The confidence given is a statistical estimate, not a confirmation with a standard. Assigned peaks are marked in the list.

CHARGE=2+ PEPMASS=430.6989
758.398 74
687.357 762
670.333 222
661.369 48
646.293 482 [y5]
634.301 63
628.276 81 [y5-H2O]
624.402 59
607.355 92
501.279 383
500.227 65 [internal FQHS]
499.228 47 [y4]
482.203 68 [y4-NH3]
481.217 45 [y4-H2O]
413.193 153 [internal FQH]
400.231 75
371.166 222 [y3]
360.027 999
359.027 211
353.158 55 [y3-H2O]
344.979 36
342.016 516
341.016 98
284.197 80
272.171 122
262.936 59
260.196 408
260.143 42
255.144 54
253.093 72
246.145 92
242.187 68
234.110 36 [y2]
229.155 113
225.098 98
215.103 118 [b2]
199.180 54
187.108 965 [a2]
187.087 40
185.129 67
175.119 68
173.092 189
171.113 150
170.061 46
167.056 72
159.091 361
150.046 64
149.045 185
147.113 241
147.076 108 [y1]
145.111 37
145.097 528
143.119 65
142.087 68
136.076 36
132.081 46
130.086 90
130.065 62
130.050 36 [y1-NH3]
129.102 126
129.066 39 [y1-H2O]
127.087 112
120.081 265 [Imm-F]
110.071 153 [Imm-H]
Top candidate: DVFQHSQ
Probability: 0.98
Monoisotopic mass: 859.3824 Da; Error: +0.9 ppm; Cleavages seen: 5 of 6; Organism: Homo sapiens; Observed mass: 859.383 Da

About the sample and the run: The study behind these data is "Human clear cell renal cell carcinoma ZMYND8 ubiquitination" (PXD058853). Organism(s): Homo sapiens. Sample conditions: strain: HEK293T; material: cell lysate immunoprecipitate; genotype: overexpression of tagged ZMYND8, ubiquitin and SPOP. Protein digestion was performed with trypsin. Spectra were acquired on LTQ Orbitrap Elite. Fragment peaks have been charge-reduced to 1+ wherever their charge could be determined.